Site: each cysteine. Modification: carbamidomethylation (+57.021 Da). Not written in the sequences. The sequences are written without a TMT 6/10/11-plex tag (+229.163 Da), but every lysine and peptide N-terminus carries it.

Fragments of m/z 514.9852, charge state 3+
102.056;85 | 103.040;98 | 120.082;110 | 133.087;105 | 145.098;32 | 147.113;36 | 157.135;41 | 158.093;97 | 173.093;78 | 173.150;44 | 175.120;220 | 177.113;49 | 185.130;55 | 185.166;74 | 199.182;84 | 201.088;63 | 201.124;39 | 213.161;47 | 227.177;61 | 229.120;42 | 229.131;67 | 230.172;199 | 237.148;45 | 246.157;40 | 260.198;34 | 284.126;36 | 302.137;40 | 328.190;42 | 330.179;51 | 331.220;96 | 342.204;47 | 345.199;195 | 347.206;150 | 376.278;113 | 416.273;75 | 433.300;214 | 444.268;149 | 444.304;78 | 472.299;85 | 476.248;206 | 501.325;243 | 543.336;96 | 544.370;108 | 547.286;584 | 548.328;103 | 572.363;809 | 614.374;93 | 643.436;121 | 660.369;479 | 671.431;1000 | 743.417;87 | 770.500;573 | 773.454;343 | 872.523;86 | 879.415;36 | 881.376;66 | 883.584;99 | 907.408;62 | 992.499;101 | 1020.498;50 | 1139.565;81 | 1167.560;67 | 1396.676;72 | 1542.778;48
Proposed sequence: TIGAVVLLAETAR
P(correct): 0.99
Competing matches: none in contention
Modifications: only the fixed ones
Matched intensity: 72%
Backbone bonds with an ion: 12 of 12
Precursor neutral mass: 1541.934 Da
Order taken from the database: none
Assigned peaks: 102.056 E immonium; 145.098 int(TA-CO); 157.135 int(LA-CO); 158.093 y1-NH3; 173.093 int(TA); 175.120 y1; 185.130 int(LA); 185.166 int(VL-CO); 199.182 int(LL-CO); 201.088 int(AE); 213.161 int(VL); 227.177 int(LL); 229.131 y2-NH3; 230.172 whole tag; 246.157 y2; 284.126 int(AET-H2O); 302.137 int(AET); 330.179 y3-NH3; 331.220 b1; 347.206 y3; 444.304 b2; 476.248 y4; 501.325 b3; 544.370 a4; 547.286 y5; 572.363 b4; 643.436 a5; 660.369 y6; 671.431 b5; 770.500 b6; 773.454 y7; 872.523 y8; 883.584 b7

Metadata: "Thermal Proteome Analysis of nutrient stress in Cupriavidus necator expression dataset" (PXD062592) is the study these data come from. Sample species: Cupriavidus necator H16. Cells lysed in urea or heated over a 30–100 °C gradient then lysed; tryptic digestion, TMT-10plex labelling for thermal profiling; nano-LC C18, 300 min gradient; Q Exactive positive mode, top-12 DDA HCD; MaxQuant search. Recorded for this sample: strain: H16; material: cells. The proteins underwent trypsin digestion. Instrument used: Q Exactive. Peaks come from MaxQuant's processed lists, in which most multiply charged fragments are given as 1+.